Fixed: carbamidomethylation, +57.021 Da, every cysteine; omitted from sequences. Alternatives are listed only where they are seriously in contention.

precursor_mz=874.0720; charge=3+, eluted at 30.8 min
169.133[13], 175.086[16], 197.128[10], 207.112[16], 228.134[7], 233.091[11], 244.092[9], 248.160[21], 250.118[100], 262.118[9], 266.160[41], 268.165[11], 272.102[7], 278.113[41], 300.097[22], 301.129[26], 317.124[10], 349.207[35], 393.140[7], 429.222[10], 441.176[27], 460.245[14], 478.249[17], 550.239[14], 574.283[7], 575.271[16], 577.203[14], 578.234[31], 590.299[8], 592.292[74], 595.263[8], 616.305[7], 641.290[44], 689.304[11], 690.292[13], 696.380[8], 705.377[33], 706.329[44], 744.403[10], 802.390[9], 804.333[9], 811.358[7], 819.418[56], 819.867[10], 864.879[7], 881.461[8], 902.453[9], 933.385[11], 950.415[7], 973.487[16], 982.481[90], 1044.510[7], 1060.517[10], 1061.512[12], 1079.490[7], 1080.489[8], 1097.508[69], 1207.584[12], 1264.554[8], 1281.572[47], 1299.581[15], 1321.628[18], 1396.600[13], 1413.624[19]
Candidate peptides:
1. NYYHKPVASFNW(ox)DYNINETTK (highly likely)
Elemental formula: C120H166N30O37
Theoretical neutral mass: 2619.2030 Da
Error: -3.4 ppm
Matched intensity: 84%
Bond coverage: 17 of 20
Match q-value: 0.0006
From protein: SusC-like TonB-dependent receptor (Fjoh_0736, A5FLZ8)
Position in protein: 363-383
Neutral mass: 2619.194 Da
Fragment ions:
169.133[13] [internal-PV-CO], 175.086[16] [?], 197.128[10] [internal-PV], 207.112[16] [?], 228.134[7] [internal-NI], 233.091[11] [?], 244.092[9] [internal-NE], 248.160[21] [y2], 250.118[100] [a2], 262.118[9] [internal-FN], 266.160[41] [internal-HK], 268.165[11] [internal-PVA], 272.102[7] [?], 278.113[41] [b2], 300.097[22] [?], 301.129[26] [internal-YH], 317.124[10] [internal-NW(ox)], 349.207[35] [y3], 393.140[7] [internal-DYN], 429.222[10] [internal-YHK], 441.176[27] [b3], 460.245[14] [?], 478.249[17] [y4], 550.239[14] [a4], 574.283[7] [y5-H2O], 575.271[16] [y5-NH3], 577.203[14] [?], 578.234[31] [b4], 590.299[8] [?], 592.292[74] [y5], 595.263[8] [?], 616.305[7] [internal-PVASFN], 641.290[44] [y10-H2O(2+)], 689.304[11] [b5-NH3], 690.292[13] [?], 696.380[8] [?], 705.377[33] [y6], 706.329[44] [b5], 744.403[10] [?], 802.390[9] [y7-NH3], 804.333[9] [?], 811.358[7] [b13-NH3(2+)], 819.418[56] [y7], 819.867[10] [b13(2+)], 864.879[7] [?], 881.461[8] [?], 902.453[9] [b7], 933.385[11] [?], 950.415[7] [?], 973.487[16] [b8], 982.481[90] [y8], 1044.510[7] [?], 1060.517[10] [b9], 1061.512[12] [b9 M+1], 1079.490[7] [y9-H2O], 1080.489[8] [y9-NH3], 1097.508[69] [y9], 1207.584[12] [b10], 1264.554[8] [?], 1281.572[47] [y10-H2O], 1299.581[15] [y10], 1321.628[18] [b11], 1396.600[13] [y11-NH3], 1413.624[19] [y11]

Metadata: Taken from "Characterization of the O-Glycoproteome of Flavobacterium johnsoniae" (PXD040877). This sample is of Flavobacterium johnsoniae UW101 origin. Recorded for this sample: strain: UW101; extract: SDS-PAGE gel bands, trypsin digest. Proteolytic enzyme: trypsin. Mass spectrometer: Orbitrap Fusion Lumos.